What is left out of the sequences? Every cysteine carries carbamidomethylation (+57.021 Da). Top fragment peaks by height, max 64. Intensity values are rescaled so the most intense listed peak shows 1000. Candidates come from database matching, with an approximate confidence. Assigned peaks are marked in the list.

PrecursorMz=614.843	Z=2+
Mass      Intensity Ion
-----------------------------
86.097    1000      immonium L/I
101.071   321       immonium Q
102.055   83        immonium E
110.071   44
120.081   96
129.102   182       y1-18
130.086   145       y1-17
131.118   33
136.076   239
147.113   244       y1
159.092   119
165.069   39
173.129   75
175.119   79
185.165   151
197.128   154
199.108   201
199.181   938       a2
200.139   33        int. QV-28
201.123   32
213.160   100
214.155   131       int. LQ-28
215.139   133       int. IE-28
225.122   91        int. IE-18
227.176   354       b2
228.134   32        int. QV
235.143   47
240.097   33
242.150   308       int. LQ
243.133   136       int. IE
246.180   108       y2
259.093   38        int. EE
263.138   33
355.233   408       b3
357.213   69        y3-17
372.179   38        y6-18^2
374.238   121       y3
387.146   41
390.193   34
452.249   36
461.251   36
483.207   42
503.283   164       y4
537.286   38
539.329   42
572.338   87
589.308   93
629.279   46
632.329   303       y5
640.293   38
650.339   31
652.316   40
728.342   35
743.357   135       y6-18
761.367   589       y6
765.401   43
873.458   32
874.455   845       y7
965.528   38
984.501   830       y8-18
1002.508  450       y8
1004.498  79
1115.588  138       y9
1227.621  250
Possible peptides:
1. ILQIEEEQVK | very strong
Molecular formula: C54H93N13O19
Calculated monoisotopic mass: 1227.6711 Da
Intensity explained: 77%
Bond coverage: 9 of 9
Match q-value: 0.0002
Protein: T-complex protein 1 subunit gamma (SMACR_02519, A0A8S8ZL63)
Position in protein: 267-276
Neutral mass: 1227.671 Da
Stretches of unproven order: none

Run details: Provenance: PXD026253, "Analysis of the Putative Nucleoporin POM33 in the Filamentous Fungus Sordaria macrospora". The biological source of the sample is Sordaria macrospora. Conditions of this sample: material: mycelium; medium: biomalt maize medium (BMM), liquid; time: 3 days growth; extract: anti-TagRFP-T pulldown, in-gel tryptic digest. The digesting enzyme was trypsin. Acquisition was done on Q Exactive HF. Note that fragments of known charge are reported as if singly charged.